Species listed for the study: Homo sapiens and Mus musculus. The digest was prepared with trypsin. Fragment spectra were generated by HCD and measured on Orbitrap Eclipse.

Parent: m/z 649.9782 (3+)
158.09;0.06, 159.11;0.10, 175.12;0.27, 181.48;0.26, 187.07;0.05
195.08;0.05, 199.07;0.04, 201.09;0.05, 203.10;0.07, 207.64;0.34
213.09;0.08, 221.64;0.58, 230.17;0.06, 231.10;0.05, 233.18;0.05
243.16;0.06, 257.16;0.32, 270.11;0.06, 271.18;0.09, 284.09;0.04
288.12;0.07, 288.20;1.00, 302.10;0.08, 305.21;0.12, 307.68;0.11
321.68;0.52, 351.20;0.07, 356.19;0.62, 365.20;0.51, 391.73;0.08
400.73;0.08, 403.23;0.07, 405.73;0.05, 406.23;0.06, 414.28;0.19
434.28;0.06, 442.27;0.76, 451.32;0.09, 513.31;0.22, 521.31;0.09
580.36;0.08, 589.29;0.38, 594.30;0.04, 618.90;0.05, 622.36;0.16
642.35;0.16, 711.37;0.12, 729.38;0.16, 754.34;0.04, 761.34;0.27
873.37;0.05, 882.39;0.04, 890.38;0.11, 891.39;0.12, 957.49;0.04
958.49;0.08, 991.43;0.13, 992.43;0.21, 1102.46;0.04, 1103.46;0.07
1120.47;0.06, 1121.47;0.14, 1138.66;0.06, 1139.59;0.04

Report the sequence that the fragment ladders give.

Precursor neutral mass is 1946.913 Da (m/z 649.9782, charge state 3+).

Reading from the C-terminal end, the y series starts at water plus a proton (19.018):
y1 175.12: +156.10 = R
y2 288.20: +113.08 = L/I
y3 403.23: +115.03 = D
y? 589.29: +186.06 = a gap, perhaps W, or A + D, or E + G
y? 761.34: +172.05 = a gap, perhaps D + G
y? 890.38: +129.04 = E
y? 991.43: +101.05 = T
y? 1120.47: +129.04 = E
From the final y ion to the full peptide (MH+): 827.45 = a gap of unknown composition

With a proton (1.007) as the starting point, the b ladder from the N-terminus reads:
b1 442.27: +441.26 = H with the terminal +304.21
b2 513.31: +71.04 = A
b3 642.35: +129.04 = E
b4 729.38: +87.03 = S
b6 957.49: +228.11 = a gap, perhaps D + L/I, or E + V, or M + P

b 729.38 plus y 1120.47 differs from the neutral mass plus two protons by 99.08 = V

The steps fix (+304.21)-HAESVETE<172.05><186.06>DLR, where a mass stands for residues that they leave open. L is written for L/I.

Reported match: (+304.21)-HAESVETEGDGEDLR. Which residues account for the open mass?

172.05 = GD (calculated 172.048)
186.06 = GE (calculated 186.064)
Total: 1946.914 Da calculated, 1946.913 Da from the precursor.

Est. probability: 0.99
Peak labels:
ion	m/z
y1-NH3	158.09
y1	175.12
int(EG)	187.07
int(AE)	201.09
int(ET-CO)	203.10
int(ET-H2O)	213.09
b1^2+	221.64
int(ET)	231.10
b2^2+	257.16
int(AES-H2O)	270.11
y2-NH3	271.18
int(EGD-H2O)	284.09
int(AES)	288.12
y2	288.20
int(EGD)	302.10
intact tag	305.21
b3^2+	321.68
b4-H2O^2+	356.19
b4^2+	365.20
y3	403.23
b5-H2O^2+	405.73
a1	414.28
b1	442.27
b2	513.31
y5	589.29
b3	642.35
b4-H2O	711.37
b4	729.38
y7	761.34
y8	890.38
y8 13C	891.39
b6	957.49
y9	991.43
y10-H2O	1102.46
y10	1120.47